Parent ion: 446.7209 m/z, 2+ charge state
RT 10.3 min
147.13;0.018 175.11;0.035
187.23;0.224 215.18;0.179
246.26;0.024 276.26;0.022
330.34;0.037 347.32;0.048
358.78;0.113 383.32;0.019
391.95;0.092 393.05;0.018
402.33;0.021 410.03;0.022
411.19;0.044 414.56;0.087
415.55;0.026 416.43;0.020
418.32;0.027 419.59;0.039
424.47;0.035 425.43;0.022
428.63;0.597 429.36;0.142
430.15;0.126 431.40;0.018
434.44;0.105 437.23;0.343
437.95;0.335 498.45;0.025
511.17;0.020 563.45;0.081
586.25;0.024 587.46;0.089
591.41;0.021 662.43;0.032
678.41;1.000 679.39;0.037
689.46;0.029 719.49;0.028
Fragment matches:
y1: 175.11
a2: 187.23
b2: 215.18
y2: 276.26
y3: 347.32
y4: 434.44
precursor-H2O²⁺: 437.23
y5: 563.45
y6: 678.41
y6 isotope: 679.39
Candidate peptides: {"TLDESATR": "99%"}
PTMs: none | Molecular formula: C35H61N11O16 | Calculated monoisotopic mass: 891.4298 Da | Error: -2.8 ppm | Neutral mass: 891.427 Da | Order not shown by the fragments: T1-L2

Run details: Sample species: Magallana gigas. The sample: material: gill mitochondria. The protein sample was treated with trypsin for digestion. Peptides were fragmented with CID. Fragment masses are of low resolution, good to about 0.5 m/z.